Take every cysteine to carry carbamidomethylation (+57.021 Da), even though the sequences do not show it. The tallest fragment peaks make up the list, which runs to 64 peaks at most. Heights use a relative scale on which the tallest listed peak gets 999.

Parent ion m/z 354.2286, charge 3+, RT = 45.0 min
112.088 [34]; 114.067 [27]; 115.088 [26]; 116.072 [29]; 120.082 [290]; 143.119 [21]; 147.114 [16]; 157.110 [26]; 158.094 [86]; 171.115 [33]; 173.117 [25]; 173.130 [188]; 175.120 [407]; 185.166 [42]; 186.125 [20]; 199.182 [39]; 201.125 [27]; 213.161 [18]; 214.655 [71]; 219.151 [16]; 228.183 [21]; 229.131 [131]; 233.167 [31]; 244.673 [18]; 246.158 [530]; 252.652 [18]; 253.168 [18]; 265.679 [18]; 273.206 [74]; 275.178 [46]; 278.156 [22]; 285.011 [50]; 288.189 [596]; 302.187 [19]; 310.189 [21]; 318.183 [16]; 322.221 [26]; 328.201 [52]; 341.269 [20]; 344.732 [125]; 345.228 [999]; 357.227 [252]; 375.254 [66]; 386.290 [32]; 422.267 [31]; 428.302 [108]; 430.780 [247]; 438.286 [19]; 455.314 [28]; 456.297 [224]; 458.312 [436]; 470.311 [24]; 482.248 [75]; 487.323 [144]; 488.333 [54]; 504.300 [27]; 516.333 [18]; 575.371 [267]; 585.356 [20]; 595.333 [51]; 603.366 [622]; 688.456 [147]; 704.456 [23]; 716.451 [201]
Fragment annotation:
- y_1 +R, 175.12
- y_2 +A, 246.16
- y_3 +V, 345.23
- y_3(2+), 173.12
- y_4 +L, 458.31
- y_6 +VF, 704.46
- y_7(2+) +R, 430.78
- y_8(2+) +L, 487.32
- b_2 +SL, 201.13
- b_3 +R, 357.23
- b_4 +V, 456.30
- b_5 +F, 603.37
- b_5(2+), 302.19
- b_6 +L, 716.45
- y_1-H2O, 157.11
- y_1-NH3, 158.09
- y_2-NH3, 229.13
- y_3-NH3, 328.20
- y_7-NH3(2+), 422.27
- b_4-H2O, 438.29
- b_5-H2O, 585.36
- a_2, 173.13
- a_4, 428.30
- a_5, 575.37
- a_6, 688.46
- internal VA-CO, 143.12
- internal VA, 171.12
- internal LV-CO, 185.17
- internal LV, 213.16
- internal LRVF, 516.33
- imm(R-NH3), 112.09
- imm(F), 120.08
Likeliest peptide: SLRVFLVAR, probability 99%
Modifications: none | Chemical formula: C49H85N15O11 | Theoretical neutral mass: 1059.6553 Da | Precursor mass error: +8.2 ppm | Explained intensity: 77% | Bonds covered: 8 of 8 | Protein match: Elongation factor Ts, mitochondrial (TSFM, P43897)

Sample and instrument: The sample originates from Homo sapiens. The sample was digested using trypsin. Fragment ions were generated by HCD.